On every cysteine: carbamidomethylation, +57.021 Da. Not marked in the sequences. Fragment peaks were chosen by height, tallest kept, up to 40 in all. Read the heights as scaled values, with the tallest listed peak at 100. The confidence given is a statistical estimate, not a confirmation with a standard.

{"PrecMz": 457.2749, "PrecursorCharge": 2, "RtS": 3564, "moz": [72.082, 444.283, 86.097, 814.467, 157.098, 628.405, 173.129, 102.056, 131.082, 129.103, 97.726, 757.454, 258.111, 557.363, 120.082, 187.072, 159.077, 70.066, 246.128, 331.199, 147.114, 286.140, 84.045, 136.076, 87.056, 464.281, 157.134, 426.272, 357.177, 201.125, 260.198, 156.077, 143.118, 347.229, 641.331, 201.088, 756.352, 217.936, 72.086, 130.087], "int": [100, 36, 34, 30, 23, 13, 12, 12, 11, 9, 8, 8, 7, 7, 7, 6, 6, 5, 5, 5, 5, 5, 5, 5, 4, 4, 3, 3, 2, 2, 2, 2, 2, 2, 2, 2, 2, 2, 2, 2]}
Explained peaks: 70.066 imm(P), 72.082 imm(V), 84.045 imm(E-H2O), 86.097 imm(L/I), 102.056 imm(E), 129.103 a2, 130.087 y1-NH3, 147.114 y1, 157.098 b2, 159.077 int(GE-CO), 173.129 int(SI-CO), 187.072 int(GE), 201.088 int(EA), 201.125 int(SI), 258.111 int(GEA), 260.198 y2, 286.140 b3, 347.229 y3, 357.177 b4, 426.272 y4-H2O, 444.283 y4, 557.363 y5, 628.405 y6, 757.454 y7, 814.467 y8
Possible identities:
#1 VGEALPSIK, probability 99%
Modifications: none
Chemical formula: C41H72N10O13
Monoisotopic mass: 912.5280 Da
Intensity explained: 84%
Backbone bonds with an ion: 8 of 8
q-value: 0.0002
Protein: Peroxiredoxin-5 (NEMVEDRAFT_v1g211830, A7SG98)
Measured neutral mass: 912.535 Da
Order taken from the database: none

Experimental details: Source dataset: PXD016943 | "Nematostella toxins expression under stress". This sample is of Nematostella vectensis origin. Sample conditions: material: whole polyps (3 females pooled); strain: North Carolina population; treatment: control (20 °C, normal conditions). Peptides were produced with trypsin as the protease. Fragment spectra were generated by HCD and measured on Q Exactive.